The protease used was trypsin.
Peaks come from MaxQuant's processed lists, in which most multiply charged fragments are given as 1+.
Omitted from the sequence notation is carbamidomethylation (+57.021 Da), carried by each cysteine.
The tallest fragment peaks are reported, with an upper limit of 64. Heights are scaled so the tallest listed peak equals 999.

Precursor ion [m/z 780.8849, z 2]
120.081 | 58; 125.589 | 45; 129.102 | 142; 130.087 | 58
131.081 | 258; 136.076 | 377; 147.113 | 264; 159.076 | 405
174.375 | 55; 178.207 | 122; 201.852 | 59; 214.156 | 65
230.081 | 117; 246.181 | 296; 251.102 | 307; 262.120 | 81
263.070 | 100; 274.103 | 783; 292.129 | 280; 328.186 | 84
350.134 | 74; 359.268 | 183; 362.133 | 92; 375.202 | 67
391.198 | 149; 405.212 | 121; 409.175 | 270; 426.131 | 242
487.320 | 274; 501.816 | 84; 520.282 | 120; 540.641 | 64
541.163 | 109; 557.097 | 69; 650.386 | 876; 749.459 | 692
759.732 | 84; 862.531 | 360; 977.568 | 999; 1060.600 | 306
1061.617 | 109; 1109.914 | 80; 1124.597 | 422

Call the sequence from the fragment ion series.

With a charge of 2+, the precursor at m/z 780.8849 amounts to 1559.755 Da as a neutral molecule.

Here is the y series, read from the C-terminus and starting from water plus a proton (19.018):
y1 147.113: +128.095 = K
y2 246.181: +99.068 = V
y3 359.268: +113.087 = L/I
y4 487.320: +128.052 = Q
y5 650.386: +163.066 = Y
y6 749.459: +99.073 = V
y7 862.531: +113.072 = L/I
y8 977.568: +115.037 = D
y9 1124.597: +147.029 = M(+15.99)
Between the last y ion and the whole peptide (MH+): 436.17 = a gap, not read here

b-ion series, N-terminus onward, starting at 1.007 (a proton):
b2 159.076: +158.069 = a gap consistent with A + S, or G + T
b3 274.103: +115.027 = D

Joining the ladders at b 274.103 and y 1124.597: 163.07 = Y

Putting the steps together: {158.069}DYM(+15.99)DLVYQLVK. This is not a full sequence. Read L as L or I.

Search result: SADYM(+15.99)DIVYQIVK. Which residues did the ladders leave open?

SA accounts for the 158.069 gap (calc. 158.069).
Calculated mass 1559.754 Da; observed 1559.755 Da.

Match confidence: 0.99
Annotation: y1-H2O 129.102, y1-NH3 130.087, a2 131.081, immonium Y 136.076, y1 147.113, b2 159.076, y2 246.181, internal M(+15.99)D 263.070, b3 274.103, internal YQ 292.129, internal DIV 328.186, internal ADY 350.134, y3 359.268, internal VYQ 391.198, internal YQI 405.212, internal DYM(+15.99) 426.131, y4 487.320, internal DYM(+15.99)D 541.163, y5 650.386, y6 749.459, y7 862.531, y8 977.568, y9-CH4SO 1060.600, y9 1124.597